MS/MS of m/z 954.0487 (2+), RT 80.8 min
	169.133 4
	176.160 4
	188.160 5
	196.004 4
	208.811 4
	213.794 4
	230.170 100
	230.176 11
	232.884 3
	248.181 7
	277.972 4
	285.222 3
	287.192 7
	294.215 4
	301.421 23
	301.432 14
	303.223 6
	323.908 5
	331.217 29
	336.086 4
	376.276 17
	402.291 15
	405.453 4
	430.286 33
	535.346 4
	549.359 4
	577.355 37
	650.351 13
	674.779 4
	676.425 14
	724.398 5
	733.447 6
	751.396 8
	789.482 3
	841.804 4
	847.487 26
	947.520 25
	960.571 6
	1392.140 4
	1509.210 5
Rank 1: [+229.1629]-TVFVGNLPVTC[+57.0215]NK[+229.1629]
Posterior probability: 99%
Modifications: a TMT 6/10/11-plex tag on the N-terminus, carbamidomethylation on C11 and a TMT 6/10/11-plex tag on K13 | Theoretical neutral mass: 1906.0752 Da | Precursor mass error: +4.0 ppm | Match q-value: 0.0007 | Precursor neutral mass: 1906.083 Da | Order taken from the database: P8-V9, C11-N12
Annotated peaks:
| m/z | ion |
|---|---|
| 230.170 | intact tag |
| 303.223 | a1 |
| 331.217 | b1 |
| 376.276 | y1 |
| 402.291 | a2 |
| 430.286 | b2 |
| 549.359 | a3 |
| 577.355 | b3 |
| 650.351 | y3 |
| 676.425 | b4 |
| 733.447 | b5 |
| 751.396 | y4 |
| 847.487 | b6 |
| 947.520 | y6 |
| 960.571 | b7 |

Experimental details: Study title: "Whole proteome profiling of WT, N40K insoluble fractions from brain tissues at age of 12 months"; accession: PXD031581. The sample is from Mus musculus. Sample details: run type: fraction series; material: hippocampus; time: 12 months of age; extract: RIPA-insoluble fraction (8 M urea, 2% SDS); tmt mix: wild type and N40K transgenic; fraction: 30. Proteins were subjected to digestion with trypsin. Note that the data were acquired on Q Exactive HF with HCD fragmentation.